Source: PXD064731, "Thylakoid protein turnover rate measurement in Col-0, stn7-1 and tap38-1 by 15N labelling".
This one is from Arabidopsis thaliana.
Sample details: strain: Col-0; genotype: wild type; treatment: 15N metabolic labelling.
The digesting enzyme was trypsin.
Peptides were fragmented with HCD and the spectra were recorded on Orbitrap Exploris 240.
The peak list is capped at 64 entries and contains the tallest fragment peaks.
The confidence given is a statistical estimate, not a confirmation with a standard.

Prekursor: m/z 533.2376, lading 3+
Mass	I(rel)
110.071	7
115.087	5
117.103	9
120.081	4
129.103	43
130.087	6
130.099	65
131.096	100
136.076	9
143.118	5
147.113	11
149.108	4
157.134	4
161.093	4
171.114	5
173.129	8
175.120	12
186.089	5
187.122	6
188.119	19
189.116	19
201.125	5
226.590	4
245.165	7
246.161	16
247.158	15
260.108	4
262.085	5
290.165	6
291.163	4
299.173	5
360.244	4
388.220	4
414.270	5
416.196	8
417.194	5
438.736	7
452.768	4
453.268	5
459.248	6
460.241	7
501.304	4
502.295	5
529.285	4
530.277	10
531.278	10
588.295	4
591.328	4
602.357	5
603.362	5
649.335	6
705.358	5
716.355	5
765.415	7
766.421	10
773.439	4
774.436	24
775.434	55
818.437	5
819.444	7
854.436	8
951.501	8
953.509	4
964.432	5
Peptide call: VC[Carbamidomethyl]NM[Oxidation]LTM[Oxidation]QEFHR
Assignment confidence: 90%
Formula: C65H104N20O21S3
Backbone bonds with an ion: 6 of 11
Order not fixed by the main ion series: V1-C2, N3-L5, T6-M7, F10-H11
Fragment ions:
* 110.071 = imm H
* 120.081 = imm F
* 175.120 = y1
* 260.108 = b2
* 459.248 = y3
* 588.295 = y4
* 716.355 = y5
* 964.432 = y7